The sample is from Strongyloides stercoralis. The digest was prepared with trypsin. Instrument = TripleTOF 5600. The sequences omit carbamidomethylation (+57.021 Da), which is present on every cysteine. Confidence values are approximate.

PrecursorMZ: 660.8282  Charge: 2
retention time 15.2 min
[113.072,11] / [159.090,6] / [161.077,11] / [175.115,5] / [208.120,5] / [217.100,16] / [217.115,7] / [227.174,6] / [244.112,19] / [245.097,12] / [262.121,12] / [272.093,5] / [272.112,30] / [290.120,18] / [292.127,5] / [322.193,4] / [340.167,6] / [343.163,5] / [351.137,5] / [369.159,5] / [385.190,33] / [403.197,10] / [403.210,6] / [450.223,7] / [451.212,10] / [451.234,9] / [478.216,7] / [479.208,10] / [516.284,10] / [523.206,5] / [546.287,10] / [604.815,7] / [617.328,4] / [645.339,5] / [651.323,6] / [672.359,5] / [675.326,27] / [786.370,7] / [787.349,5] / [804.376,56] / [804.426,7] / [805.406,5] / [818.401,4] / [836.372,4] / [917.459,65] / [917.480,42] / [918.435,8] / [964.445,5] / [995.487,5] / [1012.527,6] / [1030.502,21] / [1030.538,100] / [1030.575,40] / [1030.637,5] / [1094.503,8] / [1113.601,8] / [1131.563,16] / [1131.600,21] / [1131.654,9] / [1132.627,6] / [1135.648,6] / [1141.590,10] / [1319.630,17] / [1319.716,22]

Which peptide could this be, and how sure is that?
[Acetyl]-M[Oxidation]TLLEEELER (almost certain, 99%)

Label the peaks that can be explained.
546.287 is y(4); 675.326 is y(5); 804.376 is y(6); 917.459 is y(7); 1030.538 is y(8); 1131.600 is y(9); 786.370 is y(6)-H2O; 787.349 is y(6)-NH3; 450.223 is y(7)-H2O^2+; 1012.527 is y(8)-H2O

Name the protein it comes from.
Tropomyosin (A0AAF5CZI8), residues 125 to 134; it is shared, with other genes numbering 2.

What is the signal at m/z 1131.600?
What appears at m/z 1131.600 is y(9), namely the last 9 residues (TLLEEELER), charge 1+.